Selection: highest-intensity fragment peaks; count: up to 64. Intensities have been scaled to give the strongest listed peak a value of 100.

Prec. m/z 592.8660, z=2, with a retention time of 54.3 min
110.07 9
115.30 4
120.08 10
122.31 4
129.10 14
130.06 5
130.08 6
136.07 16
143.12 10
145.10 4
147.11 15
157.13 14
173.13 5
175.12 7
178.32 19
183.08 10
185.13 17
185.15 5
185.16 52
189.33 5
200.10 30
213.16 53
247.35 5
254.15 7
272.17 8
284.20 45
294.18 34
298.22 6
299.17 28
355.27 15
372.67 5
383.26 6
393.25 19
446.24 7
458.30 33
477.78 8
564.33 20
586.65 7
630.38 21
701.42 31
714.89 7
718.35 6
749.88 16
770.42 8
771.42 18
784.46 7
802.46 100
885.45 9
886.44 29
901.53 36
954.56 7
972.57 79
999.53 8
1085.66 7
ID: VLAVTATAPTLK
Probability: 0.99
Also possible: none found
Modifications: none; Molecular formula: C54H97N13O16; Monoisotopic mass: 1183.7176 Da; Cleavages seen: 8 of 11
Annotated peaks:
147.11	y1
458.30	y4
630.38	y6
701.42	y7
802.46	y8
901.53	y9
972.57	y10
1085.66	y11
213.16	b2
284.20	b3
383.26	b4
129.10	y1-H2O
130.08	y1-NH3
784.46	y8-H2O
954.56	y10-H2O
477.78	y10-H2O++
185.16	a2
355.27	a4
157.13	int. LA-CO
185.13	int. LA

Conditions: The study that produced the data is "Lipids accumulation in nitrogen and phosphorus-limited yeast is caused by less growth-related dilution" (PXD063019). The study covers Yarrowia lipolytica and Rhodotorula toruloides. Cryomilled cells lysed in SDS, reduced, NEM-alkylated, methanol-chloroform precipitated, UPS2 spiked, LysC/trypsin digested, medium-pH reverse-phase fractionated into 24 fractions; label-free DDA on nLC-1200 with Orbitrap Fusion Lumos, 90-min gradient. Experimental condition: strain: IFO0880; material: cells; method: label-free data-dependent acquisition, Orbitrap Fusion Lumos. The proteins were cleaved with trypsin. The fragments were produced by HCD.